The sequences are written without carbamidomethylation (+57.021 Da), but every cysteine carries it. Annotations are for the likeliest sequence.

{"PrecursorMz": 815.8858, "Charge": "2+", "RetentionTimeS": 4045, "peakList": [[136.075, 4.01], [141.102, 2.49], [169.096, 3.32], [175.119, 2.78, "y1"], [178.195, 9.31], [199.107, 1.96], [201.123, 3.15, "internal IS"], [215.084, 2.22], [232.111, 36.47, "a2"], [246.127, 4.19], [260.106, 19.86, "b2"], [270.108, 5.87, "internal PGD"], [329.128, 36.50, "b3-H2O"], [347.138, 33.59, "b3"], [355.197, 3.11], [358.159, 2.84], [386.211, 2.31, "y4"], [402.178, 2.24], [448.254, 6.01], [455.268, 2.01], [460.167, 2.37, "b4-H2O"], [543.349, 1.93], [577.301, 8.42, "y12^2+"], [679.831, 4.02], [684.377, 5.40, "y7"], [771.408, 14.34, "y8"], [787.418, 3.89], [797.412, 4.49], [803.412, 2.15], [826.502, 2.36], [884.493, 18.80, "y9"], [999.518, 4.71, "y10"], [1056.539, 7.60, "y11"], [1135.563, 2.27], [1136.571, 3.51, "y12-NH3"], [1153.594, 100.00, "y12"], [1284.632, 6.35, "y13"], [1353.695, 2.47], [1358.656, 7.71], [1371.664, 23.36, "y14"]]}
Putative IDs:
#1 CVSMPGDISGLQGGPR, probability 99%
Modified residues: only the fixed ones; Share of listed intensity explained: 82%; Backbone bonds with an ion: 10 of 15; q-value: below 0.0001; Species: Homo sapiens; Neutral mass: 1629.757 Da; Order not shown by the fragments: C1-V2, G10-Q12, G13-P15

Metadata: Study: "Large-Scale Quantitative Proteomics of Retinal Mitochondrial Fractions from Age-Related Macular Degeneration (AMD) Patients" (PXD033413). Organism: Homo sapiens. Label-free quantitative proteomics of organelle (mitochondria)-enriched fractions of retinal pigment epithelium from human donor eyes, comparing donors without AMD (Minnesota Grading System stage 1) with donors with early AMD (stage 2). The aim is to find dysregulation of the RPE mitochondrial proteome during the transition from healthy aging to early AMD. Sample conditions: material: retinal pigment epithelium, organelle-enriched fraction; clinical group: early AMD (Minnesota Grading System stage 2). The digesting enzyme was trypsin. Instrument for these spectra: Orbitrap Fusion Lumos.